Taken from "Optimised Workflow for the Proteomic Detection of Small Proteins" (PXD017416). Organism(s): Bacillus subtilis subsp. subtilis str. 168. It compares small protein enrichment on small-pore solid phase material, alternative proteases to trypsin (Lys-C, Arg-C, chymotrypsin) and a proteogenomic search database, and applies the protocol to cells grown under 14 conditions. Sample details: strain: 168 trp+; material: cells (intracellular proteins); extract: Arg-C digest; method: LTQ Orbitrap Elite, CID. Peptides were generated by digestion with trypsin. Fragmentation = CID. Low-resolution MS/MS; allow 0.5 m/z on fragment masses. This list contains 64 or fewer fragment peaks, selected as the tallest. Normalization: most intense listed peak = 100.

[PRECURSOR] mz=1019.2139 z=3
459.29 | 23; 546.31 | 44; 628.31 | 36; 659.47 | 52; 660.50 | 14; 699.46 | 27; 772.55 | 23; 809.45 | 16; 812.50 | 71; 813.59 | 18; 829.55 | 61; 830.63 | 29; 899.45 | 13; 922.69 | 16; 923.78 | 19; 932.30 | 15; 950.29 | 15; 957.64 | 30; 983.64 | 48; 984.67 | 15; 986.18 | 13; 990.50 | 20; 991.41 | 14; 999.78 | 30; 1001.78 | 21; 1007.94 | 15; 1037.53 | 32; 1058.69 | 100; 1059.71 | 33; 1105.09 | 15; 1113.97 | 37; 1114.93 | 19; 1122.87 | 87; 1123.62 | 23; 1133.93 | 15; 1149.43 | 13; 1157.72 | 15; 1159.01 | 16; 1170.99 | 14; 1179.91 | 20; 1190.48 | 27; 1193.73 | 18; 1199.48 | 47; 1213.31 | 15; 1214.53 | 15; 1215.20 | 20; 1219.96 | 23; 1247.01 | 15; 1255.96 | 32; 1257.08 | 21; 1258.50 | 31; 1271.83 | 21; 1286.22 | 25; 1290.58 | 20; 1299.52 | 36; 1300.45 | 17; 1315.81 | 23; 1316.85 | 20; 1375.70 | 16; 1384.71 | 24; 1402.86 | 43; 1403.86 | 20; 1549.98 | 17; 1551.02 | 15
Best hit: TGEKVIAIGNPLGQQFSGTVTQGIISGLNR - almost certain
Chemical formula: C133H223N39O43
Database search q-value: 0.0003
Species: Bacillus subtilis
Residues whose order the peaks leave open: T1-I6, G9-N10, P11-L12, G13-Q15, G27-R30
Matched peaks:
* 459.29 = y4
* 546.31 = y5
* 628.31 = b6
* 659.47 = y6
* 660.50 = y6 M+1
* 699.46 = b7
* 772.55 = y7
* 812.50 = b8
* 813.59 = b8 M+1
* 829.55 = y8
* 830.63 = y8 M+1
* 899.45 = b18(2+)
* 932.30 = y18(2+)
* 950.29 = b19(2+)
* 957.64 = y9
* 983.64 = b10
* 984.67 = b10 M+1
* 999.78 = b20(2+)
* 1037.53 = y20(2+)
* 1058.69 = y10
* 1059.71 = y10 M+1
* 1122.87 = y22(2+)
* 1157.72 = y11
* 1193.73 = b12
* 1199.48 = b24(2+)
* 1255.96 = b25(2+)
* 1299.52 = b26(2+)
* 1315.81 = y13
* 1316.85 = y13 M+1
* 1402.86 = y14
* 1403.86 = y14 M+1
* 1549.98 = y15
* 1551.02 = y15 M+1